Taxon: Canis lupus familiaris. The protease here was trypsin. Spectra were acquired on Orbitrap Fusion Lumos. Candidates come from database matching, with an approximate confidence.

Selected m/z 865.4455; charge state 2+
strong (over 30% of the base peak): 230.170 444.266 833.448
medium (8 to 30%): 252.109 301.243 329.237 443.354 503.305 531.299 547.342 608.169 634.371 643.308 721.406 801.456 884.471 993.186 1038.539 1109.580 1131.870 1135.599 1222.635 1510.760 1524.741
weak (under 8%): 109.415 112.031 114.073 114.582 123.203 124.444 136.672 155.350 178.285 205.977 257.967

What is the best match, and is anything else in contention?
(tmt)-VDSPM(ox)AYSSNGK(tmt) (0.99)

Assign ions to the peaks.
y3+ 547.342, y4+ 634.371, y5+ 721.406, y6+ 884.471, b1+ 329.237, b2+ 444.266, b3+ 531.299, y8-CH4SO+ 1038.539, y9-CH4SO+ 1135.599, y10-CH4SO+ 1222.635, a1+ 301.243, a3+ 503.305, p-CH4SO++ 833.448, whole tag 230.170

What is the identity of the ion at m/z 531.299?
At m/z 531.299: b3+, corresponding to the first 3 residues (VDS), charge 1+.

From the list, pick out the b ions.
b1, b2 and b3.

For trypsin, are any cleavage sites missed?
No missed sites.

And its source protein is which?
Occludin (OCLN, Q28269), residues 318 to 329; number of other genes with the same peptide: 1.